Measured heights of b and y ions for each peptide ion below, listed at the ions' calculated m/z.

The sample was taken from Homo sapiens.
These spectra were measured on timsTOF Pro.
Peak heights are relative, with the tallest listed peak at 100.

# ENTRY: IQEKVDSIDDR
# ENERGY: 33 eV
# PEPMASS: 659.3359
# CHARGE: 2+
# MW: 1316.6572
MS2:
290.146 <83> <y2>, 371.193 <80> <b3>, 499.287 <13> <b4>, 518.257 <68> <y4>, 598.356 <11> <b5>,
605.289 <23> <y5>, 713.383 <51> <b6>, 720.316 <85> <y6>, 819.384 <100> <y7>, 947.479 <39> <y8>,
1028.526 <50> <b9>, 1076.522 <22> <y9>

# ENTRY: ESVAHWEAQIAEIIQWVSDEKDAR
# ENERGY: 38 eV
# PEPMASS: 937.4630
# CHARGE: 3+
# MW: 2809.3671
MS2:
246.156 <73> <y2>, 524.246 <53> <b5>, 710.326 <73> <b6>, 789.402 <76> <b14++>, 820.380 <14> <y7>,
1051.032 <100> <y18++>, 1105.527 <30> <y9>, 1233.586 <12> <y10>

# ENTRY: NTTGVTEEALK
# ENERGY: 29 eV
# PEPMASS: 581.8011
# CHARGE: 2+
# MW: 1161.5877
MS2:
331.234 <86> <y3>, 460.277 <48> <y4>, 574.283 <48> <b6>, 589.319 <38> <y5>, 690.367 <77> <y6>,
789.435 <34> <y7>, 846.457 <100> <y8>, 947.504 <97> <y9>, 1048.552 <30> <y10>

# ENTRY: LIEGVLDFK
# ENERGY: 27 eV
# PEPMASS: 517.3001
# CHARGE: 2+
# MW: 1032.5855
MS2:
227.175 <57> <b2>, 294.181 <100> <y2>, 522.292 <52> <y4>, 621.361 <78> <y5>, 678.382 <32> <y6>,
807.425 <68> <y7>, 920.509 <54> <y8>

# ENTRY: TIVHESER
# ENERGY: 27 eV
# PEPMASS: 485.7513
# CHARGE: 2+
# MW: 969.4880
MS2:
304.162 <49> <y2>, 391.194 <51> <y3>, 451.266 <32> <b4>, 520.236 <91> <y4>, 580.309 <40> <b5>,
657.295 <100> <y5>, 667.341 <24> <b6>, 756.363 <100> <y6>

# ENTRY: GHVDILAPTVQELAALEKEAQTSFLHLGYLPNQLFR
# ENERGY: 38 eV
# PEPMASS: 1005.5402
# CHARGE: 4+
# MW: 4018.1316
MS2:
294.156 <81> <b3>, 409.183 <32> <b4>, 522.267 <51> <b5>, 635.351 <37> <b6>, 679.372 <100> <y11++>,
706.388 <50> <b7>, 722.893 <37> <b14++>, 774.426 <28> <y6>, 904.489 <22> <b9>, 1003.557 <53> <b10>,
1107.592 <48> <y9>, 1220.679 <20> <y10>, 1373.742 <60> <b13>, 1508.798 <26> <y26++>, 1657.383 <10> <y29++>

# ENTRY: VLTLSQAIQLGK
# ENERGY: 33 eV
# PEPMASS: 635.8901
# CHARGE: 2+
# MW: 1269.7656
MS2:
314.207 <98> <b3>, 445.277 <18> <y4>, 558.361 <100> <y5>, 629.398 <20> <y6>, 757.457 <20> <y7>,
826.503 <66> <b8>, 844.489 <46> <y8>, 1058.620 <44> <y10>